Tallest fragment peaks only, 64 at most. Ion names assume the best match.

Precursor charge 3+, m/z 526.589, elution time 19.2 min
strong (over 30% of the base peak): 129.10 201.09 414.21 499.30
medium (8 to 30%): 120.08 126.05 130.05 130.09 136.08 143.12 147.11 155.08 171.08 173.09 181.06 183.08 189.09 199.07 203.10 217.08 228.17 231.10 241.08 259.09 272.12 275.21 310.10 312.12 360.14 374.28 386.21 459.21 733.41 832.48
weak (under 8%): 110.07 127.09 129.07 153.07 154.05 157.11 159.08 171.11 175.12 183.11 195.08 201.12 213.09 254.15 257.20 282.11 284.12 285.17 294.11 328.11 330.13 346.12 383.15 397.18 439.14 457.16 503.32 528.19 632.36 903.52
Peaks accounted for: 147.11 [y1], 275.21 [y2], 374.28 [y3], 503.32 [y4], 632.36 [y5], 733.41 [y6], 832.48 [y7], 903.52 [y8], 217.08 [b2], 346.12 [b3], 129.10 [y1-H2O], 130.09 [y1-NH3], 257.20 [y2-H2O], 199.07 [b2-H2O], 328.11 [b3-H2O], 457.16 [b4-H2O], 528.19 [b5-H2O], 189.09 [a2], 272.12 [int. AEA], 312.12 [int. EEA-H2O], 330.13 [int. EEA], 360.14 [int. TEE], 459.21 [int. VTEE]
Suggested sequence: ESEEAEAVTEEVKK (0.99)
Mods: none
Theoretical neutral mass: 1576.7468 Da
Matched intensity: 37%
Cleavages seen: 10 of 13
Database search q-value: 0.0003
Order not fixed by the main ion series: E1-S2, E4-E6

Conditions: Enzymatic digestion was performed using trypsin. For these spectra the fragmentation method was HCD.